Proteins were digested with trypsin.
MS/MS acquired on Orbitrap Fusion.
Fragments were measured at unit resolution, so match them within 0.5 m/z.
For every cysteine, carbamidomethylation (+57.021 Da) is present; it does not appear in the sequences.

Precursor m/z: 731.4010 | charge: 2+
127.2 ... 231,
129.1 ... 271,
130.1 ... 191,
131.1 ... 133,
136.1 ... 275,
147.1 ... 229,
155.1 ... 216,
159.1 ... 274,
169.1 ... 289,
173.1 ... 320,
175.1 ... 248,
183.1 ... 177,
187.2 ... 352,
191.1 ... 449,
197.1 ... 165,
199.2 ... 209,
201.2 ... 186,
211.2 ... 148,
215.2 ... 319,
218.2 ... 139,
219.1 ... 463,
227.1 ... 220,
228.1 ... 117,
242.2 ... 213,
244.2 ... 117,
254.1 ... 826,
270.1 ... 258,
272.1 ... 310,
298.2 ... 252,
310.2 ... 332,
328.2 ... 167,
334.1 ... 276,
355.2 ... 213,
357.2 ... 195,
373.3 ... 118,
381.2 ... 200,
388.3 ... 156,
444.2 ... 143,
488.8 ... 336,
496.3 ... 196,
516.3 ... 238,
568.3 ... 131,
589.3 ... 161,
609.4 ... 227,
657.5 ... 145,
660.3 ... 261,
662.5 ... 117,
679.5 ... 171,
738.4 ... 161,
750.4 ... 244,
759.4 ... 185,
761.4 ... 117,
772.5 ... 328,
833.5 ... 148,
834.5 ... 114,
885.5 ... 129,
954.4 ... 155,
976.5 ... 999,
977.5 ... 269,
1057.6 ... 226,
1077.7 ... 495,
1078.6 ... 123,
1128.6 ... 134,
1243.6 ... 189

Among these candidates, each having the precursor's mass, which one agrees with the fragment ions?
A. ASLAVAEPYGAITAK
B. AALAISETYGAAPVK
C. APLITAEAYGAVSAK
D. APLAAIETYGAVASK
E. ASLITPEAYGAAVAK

ASLITPEAYGAAVAK (E). b and y ions matched: 4 for A, 4 for B, 4 for C, 2 for D and 11 for E.

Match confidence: near certain
Peak labels:
| m/z | ion |
|---|---|
| 147.1 | y1 |
| 218.2 | y2 |
| 388.3 | y4 |
| 516.3 | y6 |
| 679.5 | y7 |
| 750.4 | y8 |
| 976.5 | y10 |
| 488.8 | y10 2+ |
| 1077.7 | y11 |
| 159.1 | b2 |
| 272.1 | b3 |
| 129.1 | y1-H2O |
| 254.1 | b3-H2O |
| 244.2 | a3 |
| 357.2 | a4 |
| 136.1 | immonium Y |
| 977.5 | y10 isotope |
| 1078.6 | y11 isotope |